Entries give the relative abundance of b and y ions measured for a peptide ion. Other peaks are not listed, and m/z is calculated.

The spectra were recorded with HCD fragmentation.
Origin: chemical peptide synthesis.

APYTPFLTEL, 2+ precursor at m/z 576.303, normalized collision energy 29
132.102 100 y1
169.097 8 b2
332.160 12 b3
362.192 23 y3
433.208 37 b4
677.329 66 b6
719.397 24 y6
790.413 52 b7
891.461 23 b8
1020.504 52 b9

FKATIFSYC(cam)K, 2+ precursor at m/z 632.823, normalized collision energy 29
147.113 5 y1
276.171 33 b2
307.143 18 y2
347.208 14 b3
448.255 4 b4
470.207 9 y3
557.239 16 y4
559.289 26 y9(2+)
561.340 4 b5
704.307 30 y5
708.408 2 b6
795.440 1 b7
817.391 16 y6
918.439 34 y7
958.503 2 b8
989.476 100 y8
1117.571 2 y9
1118.534 2 b9

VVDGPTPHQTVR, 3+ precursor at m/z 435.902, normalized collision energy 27
175.119 5 y1
199.144 22 b2
274.187 1 y2
314.171 2 b3
320.680 4 y5(2+)
369.206 32 y6(2+)
375.235 5 y3
419.730 2 y7(2+)
468.257 12 y8(2+)
496.767 79 y9(2+)
503.294 10 y4
554.281 100 y10(2+)
603.815 22 y11(2+)
640.353 6 y5
737.405 52 y6
838.453 7 y7
935.506 1 y8

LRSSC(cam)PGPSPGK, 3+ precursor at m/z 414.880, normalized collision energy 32
147.113 9 y1
204.134 15 y2
222.632 2 b4(2+)
243.140 12 y5(2+)
270.192 6 b2
301.187 100 y3
302.647 6 b5(2+)
320.177 21 y7(2+)
351.174 2 b6(2+)
357.224 3 b3
379.684 1 b7(2+)
388.219 17 y4
444.257 28 b4
485.272 39 y5
542.293 33 y6
604.287 76 b5
639.346 35 y7
758.361 8 b7

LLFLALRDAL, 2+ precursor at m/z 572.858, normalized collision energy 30
132.102 4 y1
227.175 62 b2
374.244 25 b3
386.240 2 y7(2+)
459.774 5 y8(2+)
471.792 2 b8(2+)
474.267 10 y4
487.328 1 b4
558.365 2 b5
587.351 26 y5
658.388 77 y6
771.472 52 y7
827.550 3 b7
918.541 100 y8
942.577 3 b8
1013.614 4 b9
1031.625 8 y9

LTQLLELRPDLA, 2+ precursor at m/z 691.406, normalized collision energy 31
203.139 17 y2
215.139 13 b2
343.198 37 b3
415.219 18 y4
456.282 20 b4
571.320 27 y5
684.404 43 y6
813.446 72 y7
926.531 100 y8
967.594 26 b8
1039.615 63 y9
1167.673 28 y10

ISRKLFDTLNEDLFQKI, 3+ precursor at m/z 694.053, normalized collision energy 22
132.102 25 y1
201.123 4 b2
260.197 43 y2
357.224 3 b3
373.240 7 b6(2+)
388.255 12 y3
430.753 29 b7(2+)
481.277 16 b8(2+)
503.764 5 y8(2+)
535.324 20 y4
537.819 67 b9(2+)
594.840 21 b10(2+)
610.830 4 y10(2+)
648.408 17 y5
659.362 32 b11(2+)
716.875 43 b12(2+)
741.877 4 y12(2+)
763.435 18 y6
773.417 46 b13(2+)
846.951 51 b14(2+)
860.499 9 b7
892.477 16 y7
910.981 100 b15(2+)
961.547 5 b8
975.028 16 b16(2+)
1006.520 42 y8
1074.631 7 b9
1119.604 5 y9
1220.652 4 y10

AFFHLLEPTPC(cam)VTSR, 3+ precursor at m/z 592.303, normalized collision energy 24
219.113 3 b2
360.179 100 y6(2+)
363.199 4 y3
429.729 3 b7(2+)
459.229 11 y8(2+)
462.267 7 y4
478.255 14 b8(2+)
503.240 3 b4
528.779 15 b9(2+)
580.292 3 y10(2+)
616.324 8 b5
622.298 10 y5
719.350 89 y6
729.408 15 b6
820.398 3 y7
858.451 48 b7
917.451 5 y8
1056.551 14 b9

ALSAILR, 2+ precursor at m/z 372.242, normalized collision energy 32
175.119 27 y1
185.128 12 b2
272.160 10 b3
288.203 7 y2
401.287 12 y3
472.324 14 y4
559.356 100 y5
672.440 3 y6

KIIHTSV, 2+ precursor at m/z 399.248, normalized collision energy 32
118.086 62 y1
205.118 86 y2
242.186 33 b2
246.668 10 b4(2+)
297.192 14 b5(2+)
306.166 14 y3
340.708 14 b6(2+)
355.270 14 b3
443.225 100 y4
492.329 33 b4
556.309 71 y5
593.377 5 b5
680.409 10 b6

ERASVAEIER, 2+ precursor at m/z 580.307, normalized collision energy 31
175.119 67 y1
286.151 11 b2
304.162 5 y2
372.188 3 b7(2+)
417.246 26 y3
428.730 3 b8(2+)
515.786 100 y9(2+)
543.289 4 b5
546.288 8 y4
614.326 7 b6
617.325 21 y5
716.394 11 y6
743.368 35 b7
803.426 14 y7
856.452 15 b8
874.463 35 y8
985.495 32 b9

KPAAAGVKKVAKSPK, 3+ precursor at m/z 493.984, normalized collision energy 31
147.113 3 y1
226.155 8 b2
244.166 13 y2
331.198 6 y3
379.250 7 y7(2+)
426.277 5 b9(2+)
443.298 3 y8(2+)
475.811 3 b10(2+)
511.329 2 b11(2+)
530.330 9 y5
575.377 4 b12(2+)
592.380 7 y12(2+)
595.356 8 b7
618.893 5 b13(2+)
627.898 17 y13(2+)
629.398 14 y6
667.419 13 b14(2+)
676.425 100 y14(2+)
723.451 5 b8
757.493 8 y7
1021.652 3 b11

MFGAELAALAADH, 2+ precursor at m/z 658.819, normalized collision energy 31
156.077 70 y1
271.104 31 y2
279.116 57 b2
336.138 76 b3
342.141 38 y3
407.175 14 b4
413.178 59 y4
526.262 39 y5
536.217 14 b5
593.299 6 y12(2+)
597.299 55 y6
649.301 5 b6
668.336 91 y7
720.339 4 b7
781.420 56 y8
791.376 3 b8
910.463 43 y9
981.500 16 y10
1038.521 100 y11
1185.590 19 y12